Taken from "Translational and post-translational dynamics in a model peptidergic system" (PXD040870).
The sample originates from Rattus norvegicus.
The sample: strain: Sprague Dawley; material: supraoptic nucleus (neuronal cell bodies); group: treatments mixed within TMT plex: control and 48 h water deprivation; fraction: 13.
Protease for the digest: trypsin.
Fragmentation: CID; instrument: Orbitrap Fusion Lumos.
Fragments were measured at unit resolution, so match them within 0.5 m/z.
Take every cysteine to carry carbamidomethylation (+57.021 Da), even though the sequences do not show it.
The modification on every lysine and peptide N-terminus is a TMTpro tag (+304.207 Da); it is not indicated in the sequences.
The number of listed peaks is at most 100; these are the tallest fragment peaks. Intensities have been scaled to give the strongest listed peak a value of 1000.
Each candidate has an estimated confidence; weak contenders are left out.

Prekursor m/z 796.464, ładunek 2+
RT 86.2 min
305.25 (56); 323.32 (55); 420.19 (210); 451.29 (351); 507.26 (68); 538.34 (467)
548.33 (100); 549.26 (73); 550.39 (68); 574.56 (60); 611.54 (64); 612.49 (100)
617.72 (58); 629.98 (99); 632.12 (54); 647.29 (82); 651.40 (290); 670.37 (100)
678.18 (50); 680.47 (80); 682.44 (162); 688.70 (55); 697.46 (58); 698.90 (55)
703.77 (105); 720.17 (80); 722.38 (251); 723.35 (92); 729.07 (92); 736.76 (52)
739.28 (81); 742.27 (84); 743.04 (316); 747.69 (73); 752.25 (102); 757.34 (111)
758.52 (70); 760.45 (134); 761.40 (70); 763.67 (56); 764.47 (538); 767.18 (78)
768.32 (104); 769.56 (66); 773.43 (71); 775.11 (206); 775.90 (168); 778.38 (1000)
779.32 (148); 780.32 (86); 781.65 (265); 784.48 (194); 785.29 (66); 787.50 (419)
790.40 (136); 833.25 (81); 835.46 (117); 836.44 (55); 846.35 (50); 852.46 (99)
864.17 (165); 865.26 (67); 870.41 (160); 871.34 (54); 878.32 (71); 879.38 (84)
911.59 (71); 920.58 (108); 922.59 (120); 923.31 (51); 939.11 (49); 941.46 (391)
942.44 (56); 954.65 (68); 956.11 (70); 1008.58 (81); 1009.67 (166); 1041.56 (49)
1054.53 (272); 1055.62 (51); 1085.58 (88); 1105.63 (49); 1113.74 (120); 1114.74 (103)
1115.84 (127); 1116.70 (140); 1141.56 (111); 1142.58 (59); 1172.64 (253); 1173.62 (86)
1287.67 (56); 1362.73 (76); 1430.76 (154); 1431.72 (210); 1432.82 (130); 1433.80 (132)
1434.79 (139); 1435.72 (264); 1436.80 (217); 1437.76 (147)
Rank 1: DSYSLALSK (near certain, 99%)
Molecular formula: C59[13C]14H120N12[15N]4O22 | Monoisotopic mass: 1590.9114 Da | Share of listed intensity explained: 33% | From protein: Potassium channel subfamily T member 1 (Kcnt1, Q9Z258) | Order not fixed by the main ion series: none
Identified fragments:
b1: 420.19
y1: 451.29
b2: 507.26
y2: 538.34
y3: 651.40
b3: 670.37
y4: 722.38
y4 M+1: 723.35
b4-H2O: 739.28
b4: 757.34
b4 M+1: 758.52
parent-H2O^2: 787.50
y5: 835.46
y5 M+1: 836.44
b5-H2O: 852.46
b5: 870.41
b5 M+1: 871.34
y6: 922.59
b6: 941.46
b6 M+1: 942.44
b7: 1054.53
b7 M+1: 1055.62
y7: 1085.58
b8: 1141.56
b8 M+1: 1142.58
y8: 1172.64
y8 M+1: 1173.62